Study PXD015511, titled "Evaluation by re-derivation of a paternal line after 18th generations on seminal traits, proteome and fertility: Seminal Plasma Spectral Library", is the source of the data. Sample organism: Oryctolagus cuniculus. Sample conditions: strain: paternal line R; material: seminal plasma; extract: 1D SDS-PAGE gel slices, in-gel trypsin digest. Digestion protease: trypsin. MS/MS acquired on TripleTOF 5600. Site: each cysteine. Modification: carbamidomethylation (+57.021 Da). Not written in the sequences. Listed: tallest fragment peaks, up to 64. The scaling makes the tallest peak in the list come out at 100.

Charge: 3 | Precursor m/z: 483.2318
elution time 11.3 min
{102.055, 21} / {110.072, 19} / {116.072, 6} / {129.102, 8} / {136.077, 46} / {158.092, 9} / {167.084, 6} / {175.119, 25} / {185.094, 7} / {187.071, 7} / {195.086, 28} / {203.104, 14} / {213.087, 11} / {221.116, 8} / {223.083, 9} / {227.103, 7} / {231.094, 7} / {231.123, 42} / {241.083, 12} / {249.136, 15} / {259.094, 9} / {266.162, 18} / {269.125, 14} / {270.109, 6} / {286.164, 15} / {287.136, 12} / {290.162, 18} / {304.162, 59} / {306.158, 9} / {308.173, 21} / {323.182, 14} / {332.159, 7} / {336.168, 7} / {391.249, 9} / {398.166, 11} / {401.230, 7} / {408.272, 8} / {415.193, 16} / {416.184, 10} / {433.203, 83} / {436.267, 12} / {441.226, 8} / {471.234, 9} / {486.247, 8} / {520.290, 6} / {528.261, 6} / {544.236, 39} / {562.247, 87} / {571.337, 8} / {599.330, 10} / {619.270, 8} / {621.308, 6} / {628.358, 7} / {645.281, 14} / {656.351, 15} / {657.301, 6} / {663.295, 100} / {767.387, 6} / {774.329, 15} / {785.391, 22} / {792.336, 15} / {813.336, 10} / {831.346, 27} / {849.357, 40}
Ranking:
#1 KHGLYGETEEER (confidence 0.99)
Modifications: none; Chemical formula: C61H94N18O23; Monoisotopic mass: 1446.6739 Da; Share of listed intensity explained: 75%; Bond coverage: 10 of 11; Protein match: Glutathione S-transferase (GSTM3, A0A5F9DL83); Residues: 141-152; Residues whose order the peaks leave open: K1-H2
Identified fragments: 175.119 y1 | 304.162 y2 | 433.203 y3 | 562.247 y4 | 663.295 y5 | 792.336 y6 | 849.357 y7 | 266.162 b2 | 323.182 b3 | 436.267 b4 | 599.330 b5 | 656.351 b6 | 785.391 b7 | 158.092 y1-NH3 | 287.136 y2-NH3 | 415.193 y3-H2O | 544.236 y4-H2O | 645.281 y5-H2O | 774.329 y6-H2O | 831.346 y7-H2O | 249.136 b2-NH3 | 306.158 b3-NH3 | 767.387 b7-H2O | 408.272 a4 | 571.337 a5 | 628.358 a6 | 187.071 int(GE) | 195.086 int(HG) | 241.083 int(EE-H2O) | 259.094 int(EE) | 308.173 int(HGL) | 471.234 int(HGLY) | 102.055 E immonium | 110.072 H immonium | 136.077 Y immonium